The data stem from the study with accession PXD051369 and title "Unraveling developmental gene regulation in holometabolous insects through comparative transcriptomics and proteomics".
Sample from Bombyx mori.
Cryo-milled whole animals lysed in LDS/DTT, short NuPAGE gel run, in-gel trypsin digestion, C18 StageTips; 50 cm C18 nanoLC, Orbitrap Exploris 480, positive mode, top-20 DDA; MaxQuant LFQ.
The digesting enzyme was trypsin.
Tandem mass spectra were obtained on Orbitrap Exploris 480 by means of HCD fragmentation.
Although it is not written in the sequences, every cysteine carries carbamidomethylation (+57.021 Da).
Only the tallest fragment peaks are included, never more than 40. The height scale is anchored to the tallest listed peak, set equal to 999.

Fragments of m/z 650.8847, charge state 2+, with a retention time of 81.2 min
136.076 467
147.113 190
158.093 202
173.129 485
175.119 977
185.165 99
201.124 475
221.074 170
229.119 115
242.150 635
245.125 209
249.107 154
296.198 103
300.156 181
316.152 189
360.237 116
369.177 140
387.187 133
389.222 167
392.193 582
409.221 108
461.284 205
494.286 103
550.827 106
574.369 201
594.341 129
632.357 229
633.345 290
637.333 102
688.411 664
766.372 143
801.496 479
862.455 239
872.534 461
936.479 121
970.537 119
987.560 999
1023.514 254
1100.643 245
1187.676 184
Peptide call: LSIDALNLTGKR
Match probability: 99%
Next best: nothing close
Elemental formula: C56H101N17O18
Precursor error: +2.9 ppm
Share of listed intensity explained: 62%
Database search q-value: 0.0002
Organism: Bombyx mori
Neutral mass: 1299.755 Da
Order not fixed by the main ion series: G10-K11
Ions assigned:
136.076 467 none
147.113 190 none
158.093 202 y1-NH3
173.129 485 a2
175.119 977 y1
185.165 99 none
201.124 475 b2
221.074 170 none
229.119 115 int ID
242.150 635 none
245.125 209 none
249.107 154 none
296.198 103 b3-H2O
300.156 181 int IDA
316.152 189 int SID
360.237 116 y3
369.177 140 none
387.187 133 int SIDA
389.222 167 none
392.193 582 none
409.221 108 none
461.284 205 y4
494.286 103 y9(2+)
550.827 106 y10(2+)
574.369 201 y5
594.341 129 y11(2+)
632.357 229 none
633.345 290 none
637.333 102 none
688.411 664 y6
766.372 143 none
801.496 479 y7
862.455 239 none
872.534 461 y8
936.479 121 none
970.537 119 y9-NH3
987.560 999 y9
1023.514 254 none
1100.643 245 y10
1187.676 184 y11